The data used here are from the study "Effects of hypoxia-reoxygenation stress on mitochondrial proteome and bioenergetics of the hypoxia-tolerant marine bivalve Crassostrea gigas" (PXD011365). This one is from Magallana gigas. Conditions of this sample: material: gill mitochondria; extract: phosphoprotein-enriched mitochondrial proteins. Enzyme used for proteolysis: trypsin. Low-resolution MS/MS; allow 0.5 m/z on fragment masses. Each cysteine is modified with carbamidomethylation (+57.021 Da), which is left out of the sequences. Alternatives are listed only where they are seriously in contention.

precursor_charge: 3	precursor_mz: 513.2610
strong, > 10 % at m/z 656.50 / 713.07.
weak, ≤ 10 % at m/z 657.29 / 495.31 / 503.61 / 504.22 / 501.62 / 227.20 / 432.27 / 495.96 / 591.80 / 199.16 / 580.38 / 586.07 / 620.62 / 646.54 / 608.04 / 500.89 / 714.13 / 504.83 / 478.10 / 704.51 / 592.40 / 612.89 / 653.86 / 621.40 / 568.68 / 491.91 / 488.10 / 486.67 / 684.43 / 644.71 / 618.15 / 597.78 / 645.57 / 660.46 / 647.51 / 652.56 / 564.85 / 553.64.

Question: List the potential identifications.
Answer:
#1 ILADKYGMDVGEAR - high

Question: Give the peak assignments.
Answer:
b2	227.20
y4	432.27
y12^2	656.50
b6	704.51
y13^2	713.07

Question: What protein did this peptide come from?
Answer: Uncharacterized protein (CGI_10017178, K1QFW9), residues 627 to 640 (not unique: other genes encoding it, 2).

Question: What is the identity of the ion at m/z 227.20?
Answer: What appears at m/z 227.20 is b2, namely the first 2 residues (IL), charge 1+.